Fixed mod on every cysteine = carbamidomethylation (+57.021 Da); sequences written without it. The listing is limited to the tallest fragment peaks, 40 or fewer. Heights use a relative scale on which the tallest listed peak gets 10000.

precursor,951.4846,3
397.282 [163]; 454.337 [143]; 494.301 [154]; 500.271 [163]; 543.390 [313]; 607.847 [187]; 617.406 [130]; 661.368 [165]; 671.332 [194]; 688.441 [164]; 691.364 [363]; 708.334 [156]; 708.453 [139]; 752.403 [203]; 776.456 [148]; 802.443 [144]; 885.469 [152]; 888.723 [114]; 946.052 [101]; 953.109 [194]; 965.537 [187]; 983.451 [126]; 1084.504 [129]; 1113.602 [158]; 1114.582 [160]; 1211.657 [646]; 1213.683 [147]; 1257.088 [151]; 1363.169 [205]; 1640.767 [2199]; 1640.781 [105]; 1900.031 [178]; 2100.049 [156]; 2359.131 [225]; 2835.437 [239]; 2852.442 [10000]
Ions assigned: 752.403 y7, 708.334 y13++, 1640.767 y15, 454.337 b4, 617.406 b5, 688.441 b6, 1113.602 b9, 885.469 b15++, 2359.131 b21, 2852.442 parent
Suggested sequence: KLVIYAN(deam)YFVPQGQFTDDSGNPHIK, 65%; else KLVIYANYFVPQGQFTDDSGNPHIK isolated at M+1, 5%
Either deamidation, or the instrument picked a heavier isotope.

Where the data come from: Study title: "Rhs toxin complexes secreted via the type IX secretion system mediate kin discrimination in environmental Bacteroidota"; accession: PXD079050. The sample under study is from Chryseobacterium nematophagum. Recorded for this sample: material: culture supernatant (secreted proteins); genotype: wild type; time: overnight culture; extract: TCA precipitation. Cleavage enzyme: trypsin. The peptides were measured on timsTOF HT.